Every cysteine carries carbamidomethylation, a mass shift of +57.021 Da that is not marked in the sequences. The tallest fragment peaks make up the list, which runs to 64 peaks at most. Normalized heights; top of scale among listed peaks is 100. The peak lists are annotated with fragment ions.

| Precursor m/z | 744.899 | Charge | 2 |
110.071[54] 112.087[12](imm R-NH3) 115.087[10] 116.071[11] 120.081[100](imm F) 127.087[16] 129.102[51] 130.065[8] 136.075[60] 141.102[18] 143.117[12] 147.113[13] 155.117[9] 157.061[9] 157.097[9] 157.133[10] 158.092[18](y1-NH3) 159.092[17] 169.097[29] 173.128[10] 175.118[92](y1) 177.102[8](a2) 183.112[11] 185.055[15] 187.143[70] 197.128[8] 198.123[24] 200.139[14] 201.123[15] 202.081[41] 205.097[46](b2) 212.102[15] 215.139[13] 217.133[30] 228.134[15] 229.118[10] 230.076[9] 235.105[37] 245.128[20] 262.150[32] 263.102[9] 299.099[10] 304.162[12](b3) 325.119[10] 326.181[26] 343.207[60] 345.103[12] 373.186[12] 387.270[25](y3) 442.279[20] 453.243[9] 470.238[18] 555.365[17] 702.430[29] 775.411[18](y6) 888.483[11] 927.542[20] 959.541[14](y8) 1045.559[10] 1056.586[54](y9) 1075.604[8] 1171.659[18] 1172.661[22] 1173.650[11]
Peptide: FGVEPALCLDLVR
Posterior probability: 99%
Modifications: only the fixed ones
Chemical formula: C67H109N17O19S
Monoisotopic mass: 1487.7806 Da
Intensity explained: 27%
Bond coverage: 7 of 12
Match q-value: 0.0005

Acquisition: For digestion, trypsin was used. MS2 fragmentation method: HCD.